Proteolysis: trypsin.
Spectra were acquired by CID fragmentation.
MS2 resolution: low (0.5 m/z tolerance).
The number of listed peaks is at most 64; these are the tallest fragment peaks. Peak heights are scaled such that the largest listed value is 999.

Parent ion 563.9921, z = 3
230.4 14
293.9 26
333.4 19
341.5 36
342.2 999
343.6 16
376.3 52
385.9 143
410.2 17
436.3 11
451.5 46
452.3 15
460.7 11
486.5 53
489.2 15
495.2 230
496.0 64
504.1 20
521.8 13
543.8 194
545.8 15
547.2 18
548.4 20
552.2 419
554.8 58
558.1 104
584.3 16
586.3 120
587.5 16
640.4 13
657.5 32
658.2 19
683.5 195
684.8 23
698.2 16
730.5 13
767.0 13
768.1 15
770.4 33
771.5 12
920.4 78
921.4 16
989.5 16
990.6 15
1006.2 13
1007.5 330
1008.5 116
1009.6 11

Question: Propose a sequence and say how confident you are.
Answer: [TMT6plex]-LM[Oxidation]QNSTSPPLK[TMT6plex], probability 99%

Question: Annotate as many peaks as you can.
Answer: 293.9 [y3 2+] | 342.2 [y4 2+] | 376.3 [y1] | 385.9 [y5 2+] | 495.2 [b7-H2O 2+] | 543.8 [b8-H2O 2+] | 558.1 [parent-H2O 3+] | 586.3 [y3] | 587.5 [y3 isotope] | 683.5 [y4] | 770.4 [y5] | 771.5 [y5 isotope] | 920.4 [b6] | 921.4 [b6 isotope] | 1007.5 [b7] | 1008.5 [b7 isotope]